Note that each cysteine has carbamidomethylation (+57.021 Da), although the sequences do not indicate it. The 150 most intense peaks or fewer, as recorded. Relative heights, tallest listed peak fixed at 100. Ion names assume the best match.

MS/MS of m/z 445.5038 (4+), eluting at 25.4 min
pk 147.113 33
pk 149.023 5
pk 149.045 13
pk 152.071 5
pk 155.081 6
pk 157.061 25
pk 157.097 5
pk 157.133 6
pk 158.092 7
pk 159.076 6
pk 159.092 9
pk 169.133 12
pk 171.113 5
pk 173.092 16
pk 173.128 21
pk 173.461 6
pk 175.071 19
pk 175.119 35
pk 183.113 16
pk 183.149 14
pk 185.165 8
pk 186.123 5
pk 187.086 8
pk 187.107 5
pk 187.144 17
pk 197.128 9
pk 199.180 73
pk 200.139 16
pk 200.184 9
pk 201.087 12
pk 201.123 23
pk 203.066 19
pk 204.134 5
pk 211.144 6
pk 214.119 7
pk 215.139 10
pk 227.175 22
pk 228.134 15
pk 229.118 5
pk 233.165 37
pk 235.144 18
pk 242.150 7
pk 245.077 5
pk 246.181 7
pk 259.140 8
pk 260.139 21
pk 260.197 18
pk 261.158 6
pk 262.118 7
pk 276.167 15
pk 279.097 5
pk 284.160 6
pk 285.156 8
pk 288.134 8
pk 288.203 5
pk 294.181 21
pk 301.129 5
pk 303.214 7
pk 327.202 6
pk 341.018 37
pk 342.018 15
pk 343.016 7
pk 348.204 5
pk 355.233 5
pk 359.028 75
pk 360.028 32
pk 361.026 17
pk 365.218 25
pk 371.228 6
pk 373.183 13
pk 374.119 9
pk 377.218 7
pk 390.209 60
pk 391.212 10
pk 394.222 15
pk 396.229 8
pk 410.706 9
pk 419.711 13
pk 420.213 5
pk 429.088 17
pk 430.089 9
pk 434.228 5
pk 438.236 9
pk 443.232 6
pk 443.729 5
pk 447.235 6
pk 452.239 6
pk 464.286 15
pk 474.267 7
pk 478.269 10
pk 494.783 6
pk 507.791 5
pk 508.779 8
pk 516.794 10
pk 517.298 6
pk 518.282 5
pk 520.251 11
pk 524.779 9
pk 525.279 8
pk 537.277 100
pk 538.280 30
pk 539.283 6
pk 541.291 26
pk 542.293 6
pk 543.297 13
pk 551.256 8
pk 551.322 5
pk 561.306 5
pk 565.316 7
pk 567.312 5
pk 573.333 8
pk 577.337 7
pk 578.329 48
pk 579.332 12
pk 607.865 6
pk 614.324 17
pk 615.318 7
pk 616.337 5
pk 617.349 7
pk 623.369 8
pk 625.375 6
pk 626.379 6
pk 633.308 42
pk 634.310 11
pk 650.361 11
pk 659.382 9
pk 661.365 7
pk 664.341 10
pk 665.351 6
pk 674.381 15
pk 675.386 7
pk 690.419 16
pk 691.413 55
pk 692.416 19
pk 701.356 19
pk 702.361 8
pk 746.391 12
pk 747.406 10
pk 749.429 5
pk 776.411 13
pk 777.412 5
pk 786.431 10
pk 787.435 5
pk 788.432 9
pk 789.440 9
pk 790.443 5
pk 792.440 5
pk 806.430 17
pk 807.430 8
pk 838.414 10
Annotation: y1 175.119, y2 276.167, y3 390.209, y4 537.277, y5 650.361, y6 747.406, y13³⁺ 518.282, b2 227.175, b3 355.233, b6 749.429, b9²⁺ 516.794, b10²⁺ 565.316, b10³⁺ 377.218, y1-NH3 158.092, y2-NH3 259.140, y3-NH3 373.183, y4-NH3 520.251, y4-H2O²⁺ 260.139, b9-H2O²⁺ 507.791, a2 199.180, int PVS 284.160, a2 M+1 200.184, y3 M+1 391.212, b9²⁺ M+1 517.298, y4 M+1 538.280, y4 M+2 539.283
Interpretation: LIQEHKPVSPLFNTR, probability 99%
Elemental formula: C81H131N23O22
Calculated mass: 1777.9839 Da
Precursor error: +1.2 ppm
Intensity explained: 25%
Cleavages seen: 9 of 14
Measured neutral mass: 1777.986 Da

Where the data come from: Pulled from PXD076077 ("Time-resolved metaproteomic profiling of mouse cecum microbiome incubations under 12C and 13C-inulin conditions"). The proteins had been digested by trypsin. How were the spectra acquired? On Orbitrap Fusion, using HCD.